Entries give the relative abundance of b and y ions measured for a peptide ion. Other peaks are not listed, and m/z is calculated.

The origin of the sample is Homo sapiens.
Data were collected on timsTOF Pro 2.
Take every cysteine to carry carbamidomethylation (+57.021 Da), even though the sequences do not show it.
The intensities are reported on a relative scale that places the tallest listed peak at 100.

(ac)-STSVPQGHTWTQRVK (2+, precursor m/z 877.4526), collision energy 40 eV
318.130, 80% (b3+)
417.198, 50% (b4+)
642.309, 96% (b6+)
817.468, 69% (y6+)
918.516, 100% (y7+)
1112.596, 59% (y9+)
1337.707, 32% (y11+)
1523.808, 86% (y13+)

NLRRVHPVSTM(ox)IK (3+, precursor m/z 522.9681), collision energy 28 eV
254.644, 6% (y4++)
486.796, 58% (b8++)
508.280, 90% (y4+)
530.312, 88% (b9++)
580.836, 81% (b10++)
592.334, 45% (y10++)
595.312, 47% (y5+)
639.405, 100% (b5+)
654.354, 63% (b11++)
694.380, 44% (y6+)
710.896, 95% (b12++)
791.433, 35% (y7+)
1027.560, 59% (y9+)

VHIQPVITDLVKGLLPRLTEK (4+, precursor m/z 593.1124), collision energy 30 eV
478.277, 68% (b4+)
513.819, 57% (y9++)
674.398, 92% (b6+)
741.456, 39% (y13++)
743.441, 94% (y6+)
791.980, 100% (y14++)
848.522, 87% (y15++)
898.056, 95% (y16++)
946.583, 71% (y17++)
1003.557, 49% (b9+)
1026.631, 17% (y9+)
1116.641, 42% (b10+)

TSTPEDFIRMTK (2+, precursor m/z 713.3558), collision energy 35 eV
248.160, 61% (y2+)
516.230, 42% (b5+)
535.302, 64% (y4+)
631.257, 55% (b6+)
648.386, 82% (y5+)
795.455, 100% (y6+)
910.482, 53% (y7+)
1039.524, 18% (y8+)
1047.510, 75% (b9+)
1136.577, 84% (y9+)
1178.551, 46% (b10+)
1237.625, 21% (y10+)
1279.599, 51% (b11+)
1324.657, 6% (y11+)

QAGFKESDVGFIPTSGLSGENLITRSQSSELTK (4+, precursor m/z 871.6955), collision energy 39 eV
510.243, 57% (b10++)
568.799, 69% (y10++)
583.777, 44% (b11++)
640.320, 49% (b12++)
661.330, 57% (b6+)
875.453, 63% (y16++)
931.995, 45% (y17++)
960.505, 38% (y18++)
962.458, 44% (b9+)
1004.021, 53% (y19++)
1019.479, 68% (b10+)
1054.545, 38% (y20++)
1103.072, 100% (y21++)
1159.614, 41% (y22++)
1166.548, 50% (b11+)
1261.658, 31% (y24++)
1279.632, 41% (b12+)

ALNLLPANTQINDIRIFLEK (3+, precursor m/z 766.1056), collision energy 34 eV
299.171, 32% (b3+)
389.239, 28% (y3+)
412.255, 45% (b4+)
525.340, 49% (b5+)
745.422, 42% (y12++)
805.493, 31% (y6+)
886.489, 100% (y15++)
918.577, 29% (y7+)
943.031, 46% (y16++)
999.573, 4% (y17++)
1056.594, 42% (y18++)
1147.647, 13% (y9+)

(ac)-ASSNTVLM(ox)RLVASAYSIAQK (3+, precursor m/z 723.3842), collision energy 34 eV
346.208, 61% (y3+)
459.293, 35% (y4+)
503.210, 21% (b5+)
509.753, 61% (b9++)
546.325, 34% (y5+)
566.295, 74% (b10++)
602.278, 49% (b6+)
615.829, 52% (b11++)
653.878, 72% (y12++)
709.388, 38% (y6+)
715.362, 36% (b7+)
727.395, 42% (y13++)
780.425, 100% (y7+)
783.937, 39% (y14++)
833.471, 38% (y15++)
867.457, 53% (y8+)
883.995, 72% (y16++)
938.494, 74% (y9+)
941.017, 51% (y17++)
947.491, 49% (b18++)
984.533, 53% (y18++)
1018.499, 22% (b9+)
1028.049, 45% (y19++)
1037.563, 38% (y10+)
1131.583, 36% (b10+)
1150.647, 17% (y11+)
1230.651, 35% (b11+)
1301.688, 50% (b12+)

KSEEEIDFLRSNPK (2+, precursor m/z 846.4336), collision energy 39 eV
244.166, 100% (y2+)
445.241, 63% (y4+)
474.219, 36% (b4+)
601.342, 83% (y5+)
714.426, 39% (y6+)
716.346, 54% (b6+)
831.373, 43% (b7+)
861.494, 7% (y7+)
976.521, 31% (y8+)
1089.605, 41% (y9+)
1218.648, 67% (y10+)
1347.690, 21% (y11+)

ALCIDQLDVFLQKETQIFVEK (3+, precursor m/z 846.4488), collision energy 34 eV
345.159, 97% (b3+)
458.243, 18% (b4+)
522.292, 35% (y4+)
573.270, 44% (b5+)
625.343, 39% (y10++)
635.376, 20% (y5+)
681.885, 25% (y11++)
701.329, 18% (b6+)
814.413, 21% (b7+)
837.432, 31% (b14++)
862.467, 26% (y14++)
864.483, 39% (y7+)
919.009, 34% (y15++)
929.440, 17% (b8+)
983.038, 46% (y16++)
993.525, 3% (y8+)
1028.508, 31% (b9+)
1040.552, 73% (y17++)
1097.094, 100% (y18++)
1121.620, 24% (y9+)
1177.109, 84% (y19++)
1233.651, 27% (y20++)
1249.679, 9% (y10+)
1544.814, 15% (b13+)

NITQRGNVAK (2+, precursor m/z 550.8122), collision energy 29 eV
457.241, 69% (b4+)
488.283, 94% (y5+)
613.342, 86% (b5+)
784.406, 76% (b7+)
873.490, 100% (y8+)
883.474, 71% (b8+)
954.512, 54% (b9+)

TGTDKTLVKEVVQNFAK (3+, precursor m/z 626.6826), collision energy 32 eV
353.698, 20% (y6++)
365.218, 48% (y3+)
375.151, 45% (b4+)
403.232, 60% (y7++)
472.774, 58% (b9++)
479.261, 50% (y4+)
503.246, 46% (b5+)
531.801, 52% (y9++)
537.295, 100% (b10++)
581.335, 36% (y10++)
586.830, 77% (b11++)
604.294, 47% (b6+)
607.320, 53% (y5+)
636.364, 37% (b12++)
637.877, 34% (y11++)
688.401, 59% (y12++)
700.393, 38% (b13++)
706.388, 97% (y6+)
717.378, 32% (b7+)
752.448, 52% (y13++)
757.415, 87% (b14++)
805.457, 89% (y7+)
809.962, 46% (y14++)
816.446, 77% (b8+)
830.949, 73% (b15++)
860.486, 55% (y15++)
866.467, 59% (b16++)
888.996, 42% (y16++)
934.499, 23% (y8+)
944.541, 32% (b9+)
1062.594, 35% (y9+)
1073.584, 37% (b10+)
1161.663, 13% (y10+)
1172.652, 33% (b11+)

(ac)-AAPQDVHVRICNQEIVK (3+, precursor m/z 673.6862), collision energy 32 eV
246.181, 26% (y2+)
282.145, 61% (b3+)
359.265, 40% (y3+)
580.316, 67% (y9++)
624.299, 21% (b6+)
629.850, 46% (y10++)
698.380, 48% (y11++)
702.346, 37% (b12++)
730.409, 41% (y6+)
747.914, 41% (y12++)
761.358, 23% (b7+)
766.375, 24% (b13++)
805.428, 27% (y13++)
830.897, 53% (b14++)
860.426, 24% (b8+)
869.457, 90% (y14++)
887.439, 46% (b15++)
890.440, 27% (y7+)
917.983, 100% (y15++)
936.973, 28% (b16++)
953.502, 64% (y16++)
1003.524, 26% (y8+)
1159.625, 4% (y9+)

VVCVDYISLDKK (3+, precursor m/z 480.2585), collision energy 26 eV
275.208, 19% (y2+)
295.679, 56% (y5++)
359.175, 43% (b3+)
390.235, 38% (y3+)
433.753, 76% (y7++)
503.319, 10% (y4+)
540.800, 55% (y9++)
573.270, 49% (b5+)
590.351, 100% (y5+)
620.816, 82% (y10++)
670.350, 89% (y11++)
703.435, 31% (y6+)
736.333, 24% (b6+)
866.498, 48% (y7+)
981.525, 85% (y8+)
1080.594, 51% (y9+)
1240.624, 28% (y10+)

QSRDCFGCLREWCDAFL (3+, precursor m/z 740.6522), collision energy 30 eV
279.170, 20% (y2+)
324.132, 2% (b5++)
350.207, 2% (y3+)
372.199, 4% (b3+)
397.666, 4% (b6++)
426.177, 2% (b7++)
465.234, 3% (y4+)
487.226, 2% (b4+)
506.192, 3% (b8++)
562.734, 3% (b9++)
625.265, 9% (y5+)
640.785, 4% (b10++)
647.257, 3% (b5+)
685.305, 2% (y10++)
705.306, 4% (b11++)
713.816, 3% (y11++)
794.325, 2% (b6+)
798.346, 9% (b12++)
811.344, 2% (y6+)
851.346, 3% (b7+)
878.361, 8% (b13++)
935.875, 29% (b14++)
940.387, 3% (y7+)
971.393, 100% (b15++)
1011.377, 1% (b8+)
1044.927, 33% (b16++)
1046.445, 4% (y16++)
1096.488, 1% (y8+)
1124.461, 1% (b9+)
1209.572, 2% (y9+)
1369.603, 3% (y10+)